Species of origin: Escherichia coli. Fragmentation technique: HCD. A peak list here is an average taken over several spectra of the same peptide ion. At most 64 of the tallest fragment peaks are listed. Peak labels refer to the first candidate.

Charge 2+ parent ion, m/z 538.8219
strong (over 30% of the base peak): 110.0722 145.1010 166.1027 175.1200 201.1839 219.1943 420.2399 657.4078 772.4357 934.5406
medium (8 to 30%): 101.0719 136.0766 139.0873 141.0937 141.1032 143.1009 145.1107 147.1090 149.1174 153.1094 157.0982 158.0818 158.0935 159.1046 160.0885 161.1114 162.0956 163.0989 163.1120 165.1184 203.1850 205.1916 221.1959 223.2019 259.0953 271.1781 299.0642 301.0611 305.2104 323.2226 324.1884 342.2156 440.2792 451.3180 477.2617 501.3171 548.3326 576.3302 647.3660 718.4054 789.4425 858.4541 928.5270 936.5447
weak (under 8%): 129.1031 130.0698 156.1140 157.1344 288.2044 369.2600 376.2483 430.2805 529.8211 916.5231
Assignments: 175.1200 = y1; 288.2044 = y2; 430.2805 = y4; 501.3171 = y5; 657.4078 = y7; 420.2399 = b1; 477.2617 = b2; 576.3302 = b3; 647.3660 = b4; 718.4054 = b5; 789.4425 = b6; 158.0935 = y1-NH3; 271.1781 = y2-NH3; 342.2156 = y3-NH3; 548.3326 = a3; 529.8211 = prec-H2O^2; 305.2104 = tag ion
Match: (itraq8)-DGVAAAIR
Est. probability: 0.99
Modifications: an iTRAQ 8-plex tag on the N-terminus
Theoretical neutral mass: 1075.6293 Da
Intensity explained: 29%
Backbone bonds with an ion: 7 of 7
Source protein: Hydroxypyruvate isomerase (hyi, P30147)
Species: Escherichia coli